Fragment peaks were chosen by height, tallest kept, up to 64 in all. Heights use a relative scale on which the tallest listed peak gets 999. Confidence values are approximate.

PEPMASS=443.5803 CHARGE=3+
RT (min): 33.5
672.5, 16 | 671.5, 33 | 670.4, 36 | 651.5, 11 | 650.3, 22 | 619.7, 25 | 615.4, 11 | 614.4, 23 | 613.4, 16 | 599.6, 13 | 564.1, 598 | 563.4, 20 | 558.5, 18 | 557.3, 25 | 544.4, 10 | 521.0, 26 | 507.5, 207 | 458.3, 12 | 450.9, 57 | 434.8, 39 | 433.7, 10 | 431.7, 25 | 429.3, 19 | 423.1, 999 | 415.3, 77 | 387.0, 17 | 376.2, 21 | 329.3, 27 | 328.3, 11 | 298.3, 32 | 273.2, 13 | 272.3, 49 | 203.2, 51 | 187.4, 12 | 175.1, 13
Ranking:
1. TTLLAGDIEHPR[Label:13C(6)] [very high]
Modifications: a heavy SILAC label on R12 | Chemical formula: C51[13C]6H95N17O19 | Theoretical neutral mass: 1327.7191 Da | Mass error: -0.1 ppm | Matched intensity: 38% | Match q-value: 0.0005 | Source protein: Prolow-density lipoprotein receptor-related protein 1 (Lrp1, Q91ZX7) | Position in protein: 1380-1391 | Taxon: Mus musculus | Observed mass: 1327.719 Da | Order taken from the database: A5-G6, I8-R12
Interpreted peaks:
672.5, 16 [unassigned] | 671.5, 33 [unassigned] | 670.4, 36 [unassigned] | 651.5, 11 [unassigned] | 650.3, 22 [unassigned] | 619.7, 25 [unassigned] | 615.4, 11 [unassigned] | 614.4, 23 [y11++] | 613.4, 16 [unassigned] | 599.6, 13 [unassigned] | 564.1, 598 [y10++] | 563.4, 20 [unassigned] | 558.5, 18 [unassigned] | 557.3, 25 [b6] | 544.4, 10 [unassigned] | 521.0, 26 [unassigned] | 507.5, 207 [y9++] | 458.3, 12 [unassigned] | 450.9, 57 [y8++] | 434.8, 39 [unassigned] | 433.7, 10 [unassigned] | 431.7, 25 [unassigned] | 429.3, 19 [unassigned] | 423.1, 999 [unassigned] | 415.3, 77 [unassigned] | 387.0, 17 [unassigned] | 376.2, 21 [unassigned] | 329.3, 27 [y5++] | 328.3, 11 [unassigned] | 298.3, 32 [unassigned] | 273.2, 13 [unassigned] | 272.3, 49 [unassigned] | 203.2, 51 [b2] | 187.4, 12 [unassigned] | 175.1, 13 [unassigned]

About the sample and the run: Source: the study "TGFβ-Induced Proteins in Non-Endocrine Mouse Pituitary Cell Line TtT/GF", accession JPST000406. This one is from Mus musculus. Recorded for this sample: strain: TtT/GF; material: cultured cells; silac mix: vehicle (light) and TGFβ (heavy); fraction: fraction 9. The proteins underwent trypsin digestion. What were the spectra measured on? LTQ Orbitrap. Low-resolution MS/MS; allow 0.5 m/z on fragment masses.